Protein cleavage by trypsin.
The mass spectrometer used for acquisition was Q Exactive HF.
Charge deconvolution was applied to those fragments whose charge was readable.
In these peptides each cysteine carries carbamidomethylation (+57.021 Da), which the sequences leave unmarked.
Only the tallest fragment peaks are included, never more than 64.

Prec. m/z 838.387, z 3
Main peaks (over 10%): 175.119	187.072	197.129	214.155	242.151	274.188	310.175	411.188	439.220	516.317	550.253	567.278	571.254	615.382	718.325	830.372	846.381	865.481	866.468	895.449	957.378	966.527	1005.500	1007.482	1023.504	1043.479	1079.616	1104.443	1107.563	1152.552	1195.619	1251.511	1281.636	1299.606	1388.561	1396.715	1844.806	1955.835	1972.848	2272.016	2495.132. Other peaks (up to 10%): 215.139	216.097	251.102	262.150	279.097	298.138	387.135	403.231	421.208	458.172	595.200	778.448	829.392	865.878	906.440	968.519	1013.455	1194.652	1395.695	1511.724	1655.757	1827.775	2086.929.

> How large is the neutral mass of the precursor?
Take the m/z, subtract 1.00728, multiply what remains by 3, and you get 2512.139 Da.

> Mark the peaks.
y1 at 175.119, y2 at 262.150, y7 at 957.378, y8 at 1104.443, y9 at 1251.511, y10 at 1388.561, y14(2+) at 865.878, y15 at 1844.806, y16 at 1972.848, y17(2+) at 1043.479, y19 at 2272.016, b2 at 242.151, y15-NH3 at 1827.775, y16-NH3 at 1955.835, b4-NH3 at 411.188, a2 at 214.155

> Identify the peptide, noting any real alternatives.
#1 QLGEIQNTGAIHFFCNYEESR (confidence 99%)

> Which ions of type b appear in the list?
b2.

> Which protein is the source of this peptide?
4-aminobutyrate aminotransferase, mitochondrial isoform X1 (abat, A0AC58IH31), residues 61 to 81.

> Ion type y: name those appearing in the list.
y1, y2, y7, y8, y9, y10, y14, y15, y16, y17 and y19.